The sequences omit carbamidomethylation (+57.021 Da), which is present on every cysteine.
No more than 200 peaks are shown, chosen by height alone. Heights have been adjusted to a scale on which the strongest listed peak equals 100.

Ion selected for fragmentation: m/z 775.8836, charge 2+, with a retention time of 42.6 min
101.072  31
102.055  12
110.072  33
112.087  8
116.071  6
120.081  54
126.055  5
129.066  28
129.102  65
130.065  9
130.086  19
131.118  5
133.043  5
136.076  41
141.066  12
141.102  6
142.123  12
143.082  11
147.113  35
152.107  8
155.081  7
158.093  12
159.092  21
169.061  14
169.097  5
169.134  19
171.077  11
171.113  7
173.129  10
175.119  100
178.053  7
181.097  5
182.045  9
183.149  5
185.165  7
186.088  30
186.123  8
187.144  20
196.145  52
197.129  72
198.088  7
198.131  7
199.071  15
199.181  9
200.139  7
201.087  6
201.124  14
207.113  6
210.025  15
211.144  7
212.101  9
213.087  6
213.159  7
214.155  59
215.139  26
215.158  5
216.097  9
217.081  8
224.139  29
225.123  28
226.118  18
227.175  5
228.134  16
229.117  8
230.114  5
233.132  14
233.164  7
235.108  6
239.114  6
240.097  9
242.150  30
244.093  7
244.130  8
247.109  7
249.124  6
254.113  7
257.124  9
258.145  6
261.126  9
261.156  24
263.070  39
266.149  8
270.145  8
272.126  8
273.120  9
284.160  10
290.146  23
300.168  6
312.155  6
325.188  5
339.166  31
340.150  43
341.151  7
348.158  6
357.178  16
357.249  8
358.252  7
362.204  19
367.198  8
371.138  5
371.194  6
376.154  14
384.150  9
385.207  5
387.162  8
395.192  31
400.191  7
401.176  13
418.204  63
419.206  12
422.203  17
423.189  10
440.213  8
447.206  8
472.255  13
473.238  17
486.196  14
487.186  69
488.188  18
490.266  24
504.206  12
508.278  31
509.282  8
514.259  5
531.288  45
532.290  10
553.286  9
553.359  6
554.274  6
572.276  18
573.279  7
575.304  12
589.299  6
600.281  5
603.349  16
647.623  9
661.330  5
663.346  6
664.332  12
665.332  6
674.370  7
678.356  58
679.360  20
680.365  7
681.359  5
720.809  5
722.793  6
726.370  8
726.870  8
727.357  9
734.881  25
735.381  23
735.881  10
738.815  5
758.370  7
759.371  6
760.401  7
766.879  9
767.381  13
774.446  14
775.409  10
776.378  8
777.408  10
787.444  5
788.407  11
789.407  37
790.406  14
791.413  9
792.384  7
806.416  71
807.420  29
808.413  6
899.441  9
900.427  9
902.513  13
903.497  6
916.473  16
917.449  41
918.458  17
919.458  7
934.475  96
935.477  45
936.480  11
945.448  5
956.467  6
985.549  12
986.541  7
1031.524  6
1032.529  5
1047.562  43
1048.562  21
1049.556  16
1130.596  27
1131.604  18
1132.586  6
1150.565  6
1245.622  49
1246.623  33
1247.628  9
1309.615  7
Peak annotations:
mz,ion
175.119,y1
290.146,y2
418.204,y3
531.288,y4
678.356,y5
806.416,y6
934.475,y7
1047.562,y8
1309.615,y10
242.150,b2
357.178,b3
158.093,y1-NH3
273.120,y2-NH3
400.191,y3-H2O
401.176,y3-NH3
514.259,y4-NH3
661.330,y5-NH3
788.407,y6-H2O
917.449,y7-NH3
1130.596,y9-CH4SO
1245.622,y10-CH4SO
224.139,b2-H2O
225.123,b2-NH3
339.166,b3-H2O
340.150,b3-NH3
440.213,b4-CH4SO
486.196,b4-H2O
487.186,b4-NH3
681.359,b6-CH4SO
101.072,a1
214.155,a2
766.879,precursor-H2O^2+
201.124,internal LD-CO
216.097,internal QD-CO
229.117,internal LD
233.132,internal M[+15.9949]I-CO
244.093,internal QD
257.124,internal QQ
261.126,internal M[+15.9949]I
263.070,internal DM[+15.9949]
376.154,internal LDM[+15.9949]
112.087,Imm-R-NH3
120.081,Imm-F
215.158,a2 iso1
341.151,b3-NH3 iso1
419.206,y3 iso1
488.188,b4-NH3 iso1
532.290,y4 iso1
679.360,y5 iso1
680.365,y5 iso2
767.381,precursor-H2O^2+ iso1
807.420,y6 iso1
918.458,y7-NH3 iso1
919.458,y7-NH3 iso2
935.477,y7 iso1
936.480,y7 iso2
1048.562,y8 iso1
1131.604,y9-CH4SO iso1
1246.623,y10-CH4SO iso1
1247.628,y10-CH4SO iso2
Candidate: QLDM[+15.9949]IQQFIQDR
Confidence in the match: 0.99
Next best: none
PTMs: oxidation on M4
Elemental formula: C66H107N19O22S
Calculated monoisotopic mass: 1549.7559 Da
Cleavages seen: 10 of 11
Measured neutral mass: 1549.753 Da
Residues whose order the peaks leave open: Q1-L2

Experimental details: The sample originates from Homo sapiens. Experimental condition: material: ejaculated spermatozoa. Digestion enzyme: trypsin. Fragmentation technique: HCD.